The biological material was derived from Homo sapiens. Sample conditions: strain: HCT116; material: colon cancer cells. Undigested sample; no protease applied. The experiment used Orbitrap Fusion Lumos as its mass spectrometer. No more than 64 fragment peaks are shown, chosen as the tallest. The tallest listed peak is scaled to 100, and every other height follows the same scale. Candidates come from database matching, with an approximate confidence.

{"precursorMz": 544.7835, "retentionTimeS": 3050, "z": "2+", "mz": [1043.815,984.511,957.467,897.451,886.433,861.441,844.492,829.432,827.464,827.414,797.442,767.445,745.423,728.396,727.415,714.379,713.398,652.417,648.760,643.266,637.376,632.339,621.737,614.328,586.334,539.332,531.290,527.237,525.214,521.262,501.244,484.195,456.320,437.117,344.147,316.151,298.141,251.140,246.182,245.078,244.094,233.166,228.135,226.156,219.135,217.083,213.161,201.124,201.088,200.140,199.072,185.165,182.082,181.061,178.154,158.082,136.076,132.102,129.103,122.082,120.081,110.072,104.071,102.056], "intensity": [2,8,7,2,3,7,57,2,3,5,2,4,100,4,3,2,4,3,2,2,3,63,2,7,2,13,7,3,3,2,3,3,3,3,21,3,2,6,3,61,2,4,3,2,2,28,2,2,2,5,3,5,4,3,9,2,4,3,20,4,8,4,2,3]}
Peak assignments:
mz,ion
745.423,y6+
632.339,y5+
245.078,b2+
844.492,y7+
217.083,a2+
344.147,b3+
957.467,b8+
531.290,y4+
614.328,y5-H2O+
185.165,VI-CO internal
728.396,y6-NH3+
727.415,y6-H2O+
102.056,imm. E
132.102,y1+
501.244,TRNE internal
316.151,a3+
827.464,y7-NH3+
244.094,NE internal
213.161,VI internal
714.379,b6+
Sequence: DEVITRNEL - 99%
Formula: C45H77N13O18; Calculated monoisotopic mass: 1087.5510 Da; Intensity explained: 68%; Backbone bonds with an ion: 6 of 8; Species: Homo sapiens; Residues whose order the peaks leave open: D1-E2, N7-E8